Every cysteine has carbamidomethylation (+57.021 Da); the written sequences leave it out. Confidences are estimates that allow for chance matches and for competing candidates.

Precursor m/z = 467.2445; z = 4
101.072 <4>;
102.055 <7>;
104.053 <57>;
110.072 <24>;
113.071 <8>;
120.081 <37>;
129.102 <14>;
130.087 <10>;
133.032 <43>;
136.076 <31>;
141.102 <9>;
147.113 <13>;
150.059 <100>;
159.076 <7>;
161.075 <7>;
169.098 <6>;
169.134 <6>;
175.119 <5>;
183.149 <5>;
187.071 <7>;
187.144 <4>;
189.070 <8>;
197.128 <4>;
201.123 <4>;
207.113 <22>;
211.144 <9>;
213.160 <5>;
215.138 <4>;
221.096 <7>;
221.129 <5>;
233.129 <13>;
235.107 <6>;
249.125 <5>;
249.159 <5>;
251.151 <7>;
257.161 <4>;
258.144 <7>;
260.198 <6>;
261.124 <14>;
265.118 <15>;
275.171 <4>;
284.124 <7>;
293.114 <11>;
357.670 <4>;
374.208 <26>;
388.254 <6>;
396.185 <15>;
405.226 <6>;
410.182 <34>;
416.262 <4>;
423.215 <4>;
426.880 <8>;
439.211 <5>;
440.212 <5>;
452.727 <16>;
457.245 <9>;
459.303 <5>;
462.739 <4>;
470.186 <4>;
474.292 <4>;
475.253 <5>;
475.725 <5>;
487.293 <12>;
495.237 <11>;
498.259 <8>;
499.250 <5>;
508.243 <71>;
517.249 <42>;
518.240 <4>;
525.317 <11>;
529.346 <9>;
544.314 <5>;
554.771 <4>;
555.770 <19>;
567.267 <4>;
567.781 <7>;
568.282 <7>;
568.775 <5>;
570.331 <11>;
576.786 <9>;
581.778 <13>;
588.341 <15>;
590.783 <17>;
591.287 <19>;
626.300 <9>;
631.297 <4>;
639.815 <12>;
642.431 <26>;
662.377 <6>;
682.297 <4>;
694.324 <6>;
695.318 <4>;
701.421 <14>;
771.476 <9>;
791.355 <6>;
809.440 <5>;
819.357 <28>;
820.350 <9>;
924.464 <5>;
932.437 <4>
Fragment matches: 147.11 = y_1 +K, 275.17 = y_2 +Q, 388.25 = y_3 +L, 525.32 = y_4 +H, 662.38 = y_5 +H, 809.44 = y_6 +F, 405.23 = y_6++, 924.46 = y_7 +D, 462.74 = y_7++, 498.26 = y_8++ +A, 555.77 = y_9++ +D, 591.29 = y_10++ +A, 639.82 = y_11++ +P, 426.88 = y_11+++, 211.14 = b_2 +LP, 374.21 = b_3 +Y, 487.29 = b_4 +L, 588.34 = b_5 +T, 129.10 = y_1-H2O, 130.09 = y_1-NH3, 257.16 = y_2-H2O, 258.14 = y_2-NH3, 631.30 = y_11-NH3++, 570.33 = b_5-H2O, 183.15 = a_2, 284.12 = int. PAD, 470.19 = int. PADAD, 475.25 = int. PYLT, 101.07 = imm Q, 110.07 = imm H, 120.08 = imm F, 136.08 = imm Y
Match: LPYLTPADADFHHLQK (secure)
Molecular formula: C87H128N22O24 | Theoretical neutral mass: 1864.9472 Da | Bond coverage: 14 of 15 | Precursor neutral mass: 1864.949 Da | Residues whose order the peaks leave open: L1-P2

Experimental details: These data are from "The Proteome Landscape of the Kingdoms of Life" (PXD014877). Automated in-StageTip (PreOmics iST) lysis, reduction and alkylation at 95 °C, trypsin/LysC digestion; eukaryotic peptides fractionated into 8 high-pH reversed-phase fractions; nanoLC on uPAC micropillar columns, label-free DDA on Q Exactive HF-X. Experimental condition: organism: Gallus gallus; fraction: high-pH fraction 7. Proteins were digested with trypsin. Frag. method: HCD.